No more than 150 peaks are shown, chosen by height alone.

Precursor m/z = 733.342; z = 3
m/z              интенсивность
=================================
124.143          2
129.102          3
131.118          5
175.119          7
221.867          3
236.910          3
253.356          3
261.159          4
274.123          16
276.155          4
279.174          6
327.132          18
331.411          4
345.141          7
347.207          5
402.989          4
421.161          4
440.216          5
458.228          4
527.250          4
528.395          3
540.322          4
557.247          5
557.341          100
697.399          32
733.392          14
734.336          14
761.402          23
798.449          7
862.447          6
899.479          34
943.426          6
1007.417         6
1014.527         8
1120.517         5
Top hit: LC[+57.0215]M[+15.9949]VDKDELDTTGM[+15.9949]PLTAR (confidence 0.99)
Theoretical neutral mass: 2197.0065 Da; Matched intensity: 63%; Backbone bonds with an ion: 9 of 18; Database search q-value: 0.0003; Source protein: 1-Cys peroxiredoxin (LOC113495619, A0A7E5VPM0); Location: 111-129; Precursor neutral mass: 2197.004 Da; Order not fixed by the main ion series: L1-C2, V4-E8, D10-T11, G13-M14, P15-L16, T17-A18
Explained peaks:
175.119: y1
274.123: b2
279.174: y5²⁺
347.207: y3
421.161: b3
458.228: internal VDKD
540.322: y5-NH3
557.341: y5
697.399: y7-CH4SO
761.402: y7
798.449: y8-CH4SO
862.447: y8
943.426: b8-CH4SO
1007.417: b8
1014.527: y10-CH4SO
1120.517: b9

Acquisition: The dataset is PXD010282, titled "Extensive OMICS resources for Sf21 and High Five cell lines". Species listed for the study: Spodoptera frugiperda and Trichoplusia ni. The sample: strain: High Five; material: cells; extract: tryptic peptides, high pH reversed-phase prefractionated; method: MaxQuant Andromeda peak list, HCD FTMS. The protease used was trypsin. Charge deconvolution was applied to those fragments whose charge was readable.